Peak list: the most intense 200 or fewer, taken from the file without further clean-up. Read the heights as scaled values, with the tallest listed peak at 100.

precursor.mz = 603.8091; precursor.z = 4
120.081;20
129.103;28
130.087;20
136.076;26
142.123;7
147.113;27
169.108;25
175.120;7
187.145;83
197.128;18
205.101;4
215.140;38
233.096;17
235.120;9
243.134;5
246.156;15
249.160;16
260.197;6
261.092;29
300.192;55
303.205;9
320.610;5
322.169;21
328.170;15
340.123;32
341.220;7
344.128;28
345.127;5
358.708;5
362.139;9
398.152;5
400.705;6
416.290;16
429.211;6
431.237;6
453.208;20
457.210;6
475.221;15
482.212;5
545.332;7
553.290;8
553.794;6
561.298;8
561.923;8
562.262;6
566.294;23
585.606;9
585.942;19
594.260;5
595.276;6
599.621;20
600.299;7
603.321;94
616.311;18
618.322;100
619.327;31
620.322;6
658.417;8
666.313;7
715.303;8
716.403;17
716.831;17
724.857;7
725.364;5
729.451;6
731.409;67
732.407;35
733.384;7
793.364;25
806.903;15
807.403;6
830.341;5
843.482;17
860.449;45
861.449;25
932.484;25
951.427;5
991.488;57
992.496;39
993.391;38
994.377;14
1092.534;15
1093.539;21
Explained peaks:
mz,ion
340.12,b3
129.10,y1-H2O
147.11,y1
566.29,b5
130.09,y1-NH3
120.08,F immonium
453.21,b4
585.94,b16 3+ iso1
616.31,y17 3+
716.83,b13 2+
843.48,y8
416.29,y4
806.90,y15 2+
585.61,b16 3+
303.21,y3
658.42,y6
561.92,b15 3+
553.29,y20 4+
733.38,y14 2+
724.86,y14-NH3 2+
666.31,b18 3+
545.33,y5
562.26,b15 3+ iso1
729.45,y7
400.71,b7 2+
807.40,y15 2+ iso1
725.36,y14-NH3 2+ iso1
Best candidate: SDHIIPHFQNDAGHNAIEIGVK
Match probability: 99%
Elemental formula: C106H162N32O33; Calculated mass: 2411.1982 Da; Error: +3.8 ppm; Source protein: Zinc finger CHCC-type domain-containing protein (BruAb1_0764, Q57E02); Protein positions: 2-23; Observed mass: 2411.207 Da; Order taken from the database: S1-D2, P6-H7, Q9-G13, G20-V21

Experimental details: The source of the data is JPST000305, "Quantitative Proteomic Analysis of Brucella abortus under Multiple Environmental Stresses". Sample species: Brucella abortus. Sample details: strain: 104-M; material: cells. Digestion enzyme: trypsin. Source instrument: Q Exactive.